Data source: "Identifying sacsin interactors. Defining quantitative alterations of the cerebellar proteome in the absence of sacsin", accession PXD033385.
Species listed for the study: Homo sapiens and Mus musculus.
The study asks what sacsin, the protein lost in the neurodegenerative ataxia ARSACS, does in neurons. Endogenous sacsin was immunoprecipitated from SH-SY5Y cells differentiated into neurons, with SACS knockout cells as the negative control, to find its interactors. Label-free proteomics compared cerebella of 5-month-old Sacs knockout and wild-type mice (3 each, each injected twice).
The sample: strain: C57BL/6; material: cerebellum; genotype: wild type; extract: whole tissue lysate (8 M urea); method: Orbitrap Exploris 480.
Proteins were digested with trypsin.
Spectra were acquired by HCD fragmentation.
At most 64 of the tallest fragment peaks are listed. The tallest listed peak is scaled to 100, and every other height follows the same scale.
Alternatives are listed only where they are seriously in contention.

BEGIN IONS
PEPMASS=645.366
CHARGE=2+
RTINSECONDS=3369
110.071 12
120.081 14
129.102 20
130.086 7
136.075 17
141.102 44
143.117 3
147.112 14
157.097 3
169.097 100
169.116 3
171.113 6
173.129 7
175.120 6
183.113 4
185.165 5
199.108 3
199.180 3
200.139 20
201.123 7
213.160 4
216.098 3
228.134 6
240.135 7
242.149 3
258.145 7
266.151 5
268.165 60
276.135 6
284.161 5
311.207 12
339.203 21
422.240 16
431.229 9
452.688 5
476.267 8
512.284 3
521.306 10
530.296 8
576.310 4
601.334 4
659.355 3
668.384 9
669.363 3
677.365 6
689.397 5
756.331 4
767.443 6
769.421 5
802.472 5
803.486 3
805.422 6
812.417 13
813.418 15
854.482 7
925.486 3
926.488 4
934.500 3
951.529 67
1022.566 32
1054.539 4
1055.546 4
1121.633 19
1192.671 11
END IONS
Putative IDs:
  PAVAPSVFVFQK (prob. 99%)
Molecular formula: C63H96N14O15; Calculated mass: 1288.7180 Da; Cleavages seen: 9 of 11; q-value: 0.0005; Species: Mus musculus
Ion assignments: b(2) = 169.10, y(8) = 951.53, b(3) = 268.17, a(2) = 141.10, y(9) = 1022.57, b(4) = 339.20, y(1)-H2O = 129.10, y(10) = 1121.63, y(3) = 422.24, y(1) = 147.11, immonium F = 120.08, a(4) = 311.21, y(11) = 1192.67, y(4) = 521.31, int(PSVF) = 431.23, y(8)^2+ = 476.27, int(PSVFV) = 530.30, y(7) = 854.48, y(1)-NH3 = 130.09, y(2)-NH3 = 258.15, int(PSVFVF) = 677.37, int(AV) = 171.11, int(FQ) = 276.14, y(6) = 767.44, int(PSV-H2O) = 266.15, int(PSV) = 284.16, b(8) = 769.42, int(AVA) = 242.15, y(8)-NH3 = 934.50, int(AV-CO) = 143.12